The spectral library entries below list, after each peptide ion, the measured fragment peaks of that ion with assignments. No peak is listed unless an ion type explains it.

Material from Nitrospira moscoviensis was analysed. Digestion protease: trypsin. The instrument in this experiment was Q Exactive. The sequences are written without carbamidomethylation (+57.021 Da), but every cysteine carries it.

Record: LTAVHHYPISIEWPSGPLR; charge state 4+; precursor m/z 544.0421
159.091;100.0 [imm. W]  626.359;56.4 [y6]  529.307;50.6 [y5]  551.293;35.8 [y14+++]  313.685;30.0 [y6++]  175.118;29.5 [y1]  822.421;28.5 [b7]  187.143;25.0 [a2]
442.276;20.8 [y4]  608.347;16.8 [y6-H2O]  659.356;14.7 [b6]  268.164;10.6 [b3-H2O]  173.127;10.5 [internal IS-CO]  183.149;10.4 [internal PI-CO]  201.122;9.6 [internal IS]  540.300;8.6 [internal PISIE]
460.239;8.2 [b8++]  560.304;7.6 [b10++]  1101.576;7.3 [b10-H2O]  411.718;7.1 [b7++]  812.442;6.9 [y7]  516.782;6.8 [b9++]  211.143;6.7 [internal PI]  158.091;6.4 [y1-NH3]
197.127;6.3 [b2-H2O]  397.720;5.9 [y7-H2O++]  368.229;5.8 [y3-NH3]  157.097;5.7 [internal PS-CO]  609.342;5.2 [y6-NH3]  215.138;5.2 [b2]  185.090;5.2 [internal PS]  385.250;5.0 [b4]
183.112;4.6 [internal IS-H2O]
Probability: 99%

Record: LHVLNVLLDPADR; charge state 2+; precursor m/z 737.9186
458.232;100.0 [y4]  251.149;91.9 [b2]  350.216;56.5 [b3]  175.118;33.2 [y1]  110.071;28.9 [imm. H]  799.421;22.9 [y7]  1125.602;14.9 [y10]  223.155;14.2 [a2]
441.206;13.5 [y4-NH3]  1012.528;11.4 [y9]  676.412;8.8 [b6]
Probability: 99%

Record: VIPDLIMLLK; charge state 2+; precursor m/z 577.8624
185.164;100.0 [a2]  86.097;93.9 [imm. L/I]  213.086;34.9 [internal PD]  326.169;34.7 [internal IPD]  147.112;21.3 [y1]  570.292;20.6 [internal PDLIM]  471.785;20.3 [y8++]  845.512;20.2 [y7]
213.158;19.7 [b2]  942.564;19.0 [y8]  439.253;17.2 [internal IPDL]  730.486;16.2 [y6]  504.319;16.0 [y4]  683.377;14.3 [internal PDLIML]  260.196;14.2 [y2]  185.091;13.6 [internal PD-CO]
358.214;13.5 [internal LIM]  129.102;11.4 [y1-H2O]  373.279;10.7 [y3]  130.086;9.9 [y1-NH3]  617.401;9.6 [y5]  245.130;8.1 [internal IM]  342.201;7.8 [internal DLI]  473.239;6.8 [internal DLIM]
471.297;5.5 [internal LIML]  84.081;5.0 [imm. K-NH3]  227.174;3.1 [internal LI]  242.186;2.8 [y2-H2O]  199.180;2.8 [internal LI-CO]  104.053;2.4 [imm. M]  217.135;2.0 [internal IM-CO]  229.117;2.0 [internal DL]
Probability: 99%

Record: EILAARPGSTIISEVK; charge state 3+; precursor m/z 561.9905
215.138;100.0 [a2]  147.112;57.9 [y1]  246.180;46.6 [y2]  664.877;45.6 [y13++]  129.102;44.5 [y1-H2O]  721.418;38.0 [y14++]  130.085;26.0 [y1-NH3]  375.226;25.7 [y3]
629.359;23.1 [y12++]  462.253;16.9 [y4]  688.417;16.5 [y6]  243.133;16.4 [b2]  338.206;15.4 [b3-H2O]  575.341;11.2 [y5]  357.213;8.8 [y3-H2O]  225.122;8.0 [b2-H2O]
1030.566;7.5 [y10]  299.181;6.8 [internal AAR]  593.845;6.8 [y11++]  1168.656;6.6 [y11-H2O]  356.215;4.3 [b3]  228.170;4.1 [y2-H2O]
Probability: 99%